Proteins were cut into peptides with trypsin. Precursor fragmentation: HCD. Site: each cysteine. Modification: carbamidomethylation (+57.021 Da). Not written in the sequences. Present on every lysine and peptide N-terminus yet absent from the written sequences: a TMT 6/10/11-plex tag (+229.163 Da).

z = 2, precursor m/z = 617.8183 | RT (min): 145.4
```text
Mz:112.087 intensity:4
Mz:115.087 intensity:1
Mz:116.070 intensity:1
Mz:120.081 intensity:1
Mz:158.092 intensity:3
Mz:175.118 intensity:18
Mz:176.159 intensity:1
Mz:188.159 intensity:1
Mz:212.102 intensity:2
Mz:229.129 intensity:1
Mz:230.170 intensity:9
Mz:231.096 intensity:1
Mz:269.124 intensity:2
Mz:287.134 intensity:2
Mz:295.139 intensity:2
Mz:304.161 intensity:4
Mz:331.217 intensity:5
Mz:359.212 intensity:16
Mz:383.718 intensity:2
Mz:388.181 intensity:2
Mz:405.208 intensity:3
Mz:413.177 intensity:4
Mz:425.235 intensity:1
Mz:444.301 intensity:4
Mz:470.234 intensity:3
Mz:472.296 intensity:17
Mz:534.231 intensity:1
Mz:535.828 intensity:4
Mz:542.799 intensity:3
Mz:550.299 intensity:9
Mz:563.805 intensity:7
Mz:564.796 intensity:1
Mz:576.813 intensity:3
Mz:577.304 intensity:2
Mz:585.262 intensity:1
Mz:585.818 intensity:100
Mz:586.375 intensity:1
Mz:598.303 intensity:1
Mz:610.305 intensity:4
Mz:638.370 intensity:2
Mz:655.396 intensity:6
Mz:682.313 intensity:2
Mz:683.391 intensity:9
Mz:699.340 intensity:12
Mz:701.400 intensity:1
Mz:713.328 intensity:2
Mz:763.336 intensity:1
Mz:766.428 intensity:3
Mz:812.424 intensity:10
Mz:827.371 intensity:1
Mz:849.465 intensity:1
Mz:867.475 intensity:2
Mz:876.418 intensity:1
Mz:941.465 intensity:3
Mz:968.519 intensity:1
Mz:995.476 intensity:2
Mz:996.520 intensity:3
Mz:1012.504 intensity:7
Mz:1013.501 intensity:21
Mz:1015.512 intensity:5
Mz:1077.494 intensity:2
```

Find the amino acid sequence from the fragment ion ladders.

Neutral precursor mass: 1233.622 Da, from m/z 617.8183 at charge 2+.

y ladder as read from the C-terminus, with water plus a proton (19.018) as the base:
y1 175.118: +156.100 = R
y2 304.161: +129.043 = E
y3 405.208: +101.047 = T
y ion 763.336: +358.128 = residues left unassigned
y ion 876.418: +113.082 = L/I
Between the last y ion and the whole peptide (MH+): 358.21 = E with the terminal +229.16

b series | from N-terminus | start H+ (1.007):
b1 359.212: +358.205 = E with the terminal +229.16
b2 472.296: +113.084 = L/I
b4 683.391: +211.095 = perhaps N + P (order unknown)

Between the cleavages of b 683.391 and y 405.208, by the precursor mass: 147.04 = M(+15.99)

That gives EL[gap 211.095]M(ox)TER; these steps do not settle the rest. Mass does not tell L from I, so L stands for either.

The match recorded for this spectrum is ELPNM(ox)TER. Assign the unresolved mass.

- PN: calculated 211.096, observed 211.095
Calculated mass 1233.623 Da; observed 1233.622 Da.

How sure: 0.99
Marked peaks:
m/z 112.087: Imm-R-NH3
m/z 158.092: y1-NH3
m/z 175.118: y1
m/z 230.170: whole tag
m/z 287.134: y2-NH3
m/z 304.161: y2
m/z 331.217: a1
m/z 359.212: b1
m/z 388.181: y3-NH3
m/z 405.208: y3
m/z 444.301: a2
m/z 472.296: b2
m/z 534.231: y4-H2O
m/z 585.818: prec-CH4SO++
m/z 655.396: a4
m/z 683.391: b4
m/z 699.340: y6-CH4SO
m/z 763.336: y6
m/z 766.428: b5-CH4SO
m/z 812.424: y7-CH4SO
m/z 867.475: b6-CH4SO
m/z 876.418: y7
m/z 996.520: b7-CH4SO